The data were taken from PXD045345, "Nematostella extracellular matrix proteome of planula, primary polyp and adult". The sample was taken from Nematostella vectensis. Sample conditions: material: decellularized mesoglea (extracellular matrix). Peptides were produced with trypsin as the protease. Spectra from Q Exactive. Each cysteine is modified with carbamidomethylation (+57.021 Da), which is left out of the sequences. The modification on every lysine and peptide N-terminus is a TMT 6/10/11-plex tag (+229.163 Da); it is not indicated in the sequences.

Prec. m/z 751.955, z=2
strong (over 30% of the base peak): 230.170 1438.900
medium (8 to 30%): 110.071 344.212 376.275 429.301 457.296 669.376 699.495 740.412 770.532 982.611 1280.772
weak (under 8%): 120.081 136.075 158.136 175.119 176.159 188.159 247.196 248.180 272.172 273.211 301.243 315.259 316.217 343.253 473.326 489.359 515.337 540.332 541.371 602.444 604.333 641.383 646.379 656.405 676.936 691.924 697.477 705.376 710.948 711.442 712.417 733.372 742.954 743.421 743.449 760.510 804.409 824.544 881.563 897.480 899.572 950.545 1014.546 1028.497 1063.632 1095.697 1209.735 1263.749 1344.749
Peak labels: 376.28 = y1 +K | 489.36 = y2 +L | 602.44 = y3 +L | 699.50 = y4 +P | 770.53 = y5 +A | 899.57 = y6 +E | 344.21 = b1 +N | 457.30 = b2 +I | 604.33 = b3 +M(+15.99) | 733.37 = b4 +E | 804.41 = b5 +A | 1014.55 = b7 +PL | 881.56 = y6-H2O | 982.61 = y7-CH4SO | 1095.70 = y8-CH4SO | 540.33 = b3-CH4SO | 669.38 = b4-CH4SO | 740.41 = b5-CH4SO | 950.55 = b7-CH4SO | 1063.63 = b8-CH4SO | 316.22 = a1 | 429.30 = a2 | 705.38 = a4 | 742.95 = prec-H2O++ | 230.17 = cleaved tag
Matches:
#1 NIM(+15.99)EAPLLK | 0.99
Modifications: oxidation on M3; Molecular formula: C62[13C]8H121N13[15N]2O18S; Monoisotopic mass: 1501.8944 Da; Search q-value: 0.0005; Observed mass: 1501.895 Da